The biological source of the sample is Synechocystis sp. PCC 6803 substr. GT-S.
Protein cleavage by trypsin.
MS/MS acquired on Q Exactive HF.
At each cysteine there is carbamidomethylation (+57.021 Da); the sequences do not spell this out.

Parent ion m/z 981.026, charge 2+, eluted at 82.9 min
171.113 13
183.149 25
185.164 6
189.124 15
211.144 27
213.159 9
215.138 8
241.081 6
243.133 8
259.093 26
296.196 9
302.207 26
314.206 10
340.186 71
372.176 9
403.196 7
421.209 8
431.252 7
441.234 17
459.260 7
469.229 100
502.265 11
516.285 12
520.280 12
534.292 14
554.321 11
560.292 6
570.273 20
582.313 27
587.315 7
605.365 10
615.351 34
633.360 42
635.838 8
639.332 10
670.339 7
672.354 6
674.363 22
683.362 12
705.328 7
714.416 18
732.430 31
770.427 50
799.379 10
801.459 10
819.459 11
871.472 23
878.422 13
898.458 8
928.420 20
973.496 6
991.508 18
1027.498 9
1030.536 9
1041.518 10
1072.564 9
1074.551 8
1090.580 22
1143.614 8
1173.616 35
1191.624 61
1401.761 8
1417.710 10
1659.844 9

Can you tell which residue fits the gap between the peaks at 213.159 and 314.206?
The peaks are 101.047 apart, matching threonine (T) with residue mass 101.048.

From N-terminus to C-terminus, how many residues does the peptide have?
The peptide has 19 residues.

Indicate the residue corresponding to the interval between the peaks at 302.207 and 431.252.
Taking the difference yields 129.045, in agreement with glutamate (E), residue mass 129.043.

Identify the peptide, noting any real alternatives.
LVTYGVVSGDVTPIEEIGL, probability 0.99

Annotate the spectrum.
189.124 = y2, 302.207 = y3, 431.252 = y4, 560.292 = y5, 770.427 = y7, 871.472 = y8, 213.159 = b2, 314.206 = b3, 534.292 = b5, 633.360 = b6, 732.430 = b7, 819.459 = b8, 991.508 = b10, 1090.580 = b11, 1191.624 = b12, 1401.761 = b14, 1659.844 = b16, 171.113 = y2-H2O, 296.196 = b3-H2O, 459.260 = b4-H2O, 516.285 = b5-H2O, 615.351 = b6-H2O, 714.416 = b7-H2O, 973.496 = b10-H2O, 1072.564 = b11-H2O, 1173.616 = b12-H2O, 185.164 = a2, 605.365 = a6, 183.149 = PI-CO internal, 211.144 = PI internal, 215.138 = IE-CO internal, 241.081 = EE-H2O internal, 243.133 = IE internal, 259.093 = EE internal, 340.186 = PIE internal, 372.176 = IEE internal, 421.209 = VTYG internal, 441.234 = TPIE internal, 469.229 = PIEE internal, 582.313 = PIEEI internal, 639.332 = PIEEIG internal

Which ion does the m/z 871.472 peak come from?
You are looking at y8 at m/z 871.472, which corresponds to the last 8 residues (TPIEEIGL), charge 1+.

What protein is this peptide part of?
Allophycocyanin alpha chain (apcA, Q01951), residues 91 to 109.

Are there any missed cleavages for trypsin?
Zero.